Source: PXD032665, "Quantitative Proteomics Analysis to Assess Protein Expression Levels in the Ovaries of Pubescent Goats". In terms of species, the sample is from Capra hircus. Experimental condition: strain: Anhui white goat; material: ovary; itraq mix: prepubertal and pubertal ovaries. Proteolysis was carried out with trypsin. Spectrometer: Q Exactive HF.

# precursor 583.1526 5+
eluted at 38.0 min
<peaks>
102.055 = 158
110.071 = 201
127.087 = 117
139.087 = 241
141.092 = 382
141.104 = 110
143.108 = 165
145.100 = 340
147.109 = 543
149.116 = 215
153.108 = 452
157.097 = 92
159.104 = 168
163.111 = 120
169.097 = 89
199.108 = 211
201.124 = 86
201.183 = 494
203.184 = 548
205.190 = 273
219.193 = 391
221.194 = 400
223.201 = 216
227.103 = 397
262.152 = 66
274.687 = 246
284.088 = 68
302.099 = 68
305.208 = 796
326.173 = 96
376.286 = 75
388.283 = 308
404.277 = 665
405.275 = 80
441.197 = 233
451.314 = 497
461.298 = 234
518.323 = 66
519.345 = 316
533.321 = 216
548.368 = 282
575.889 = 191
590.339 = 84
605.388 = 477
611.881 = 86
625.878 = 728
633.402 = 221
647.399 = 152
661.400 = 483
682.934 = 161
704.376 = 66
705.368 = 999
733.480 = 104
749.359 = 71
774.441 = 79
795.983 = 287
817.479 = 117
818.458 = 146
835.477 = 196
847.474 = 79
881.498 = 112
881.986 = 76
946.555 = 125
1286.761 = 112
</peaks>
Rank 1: (+304.21)-VEGDLK(+304.21)APEVDIK(+304.21)GPK(+304.21) (0.99)
Modified residues: an iTRAQ 8-plex tag on the N-terminus, an iTRAQ 8-plex tag on K6, an iTRAQ 8-plex tag on K13 and an iTRAQ 8-plex tag on K16
Formula: C103[13C]28H223N31[15N]4O37
Share of listed intensity explained: 48%
Protein: AHNAK nucleoprotein (AHNAK, A0A452EQJ4)
Position in protein: 3566-3581
Observed mass: 2910.727 Da
Residues whose order the peaks leave open: P8-E9
Interpreted peaks:
<peaks>
102.055 = 158 "imm. E"
110.071 = 201 "?"
127.087 = 117 "?"
139.087 = 241 "?"
141.092 = 382 "?"
141.104 = 110 "?"
143.108 = 165 "?"
145.100 = 340 "?"
147.109 = 543 "?"
149.116 = 215 "?"
153.108 = 452 "?"
157.097 = 92 "?"
159.104 = 168 "?"
163.111 = 120 "?"
169.097 = 89 "?"
199.108 = 211 "?"
201.124 = 86 "?"
201.183 = 494 "?"
203.184 = 548 "?"
205.190 = 273 "?"
219.193 = 391 "?"
221.194 = 400 "?"
223.201 = 216 "?"
227.103 = 397 "?"
262.152 = 66 "?"
274.687 = 246 "y2²⁺"
284.088 = 68 "internal EGD-H2O"
302.099 = 68 "internal EGD"
305.208 = 796 "cleaved tag"
326.173 = 96 "?"
376.286 = 75 "a1"
388.283 = 308 "?"
404.277 = 665 "b1"
405.275 = 80 "?"
441.197 = 233 "internal PEVD"
451.314 = 497 "y1"
461.298 = 234 "?"
518.323 = 66 "?"
519.345 = 316 "y4²⁺"
533.321 = 216 "b2"
548.368 = 282 "y2"
575.889 = 191 "y5²⁺"
590.339 = 84 "b3"
605.388 = 477 "y3"
611.881 = 86 "?"
625.878 = 728 "b6²⁺"
633.402 = 221 "y6²⁺"
647.399 = 152 "?"
661.400 = 483 "b7²⁺"
682.934 = 161 "y7²⁺"
704.376 = 66 "?"
705.368 = 999 "b4"
733.480 = 104 "?"
749.359 = 71 "?"
774.441 = 79 "b9²⁺"
795.983 = 287 "y9²⁺"
817.479 = 117 "?"
818.458 = 146 "b5"
835.477 = 196 "?"
847.474 = 79 "?"
881.498 = 112 "b11²⁺"
881.986 = 76 "?"
946.555 = 125 "?"
1286.761 = 112 "?"
</peaks>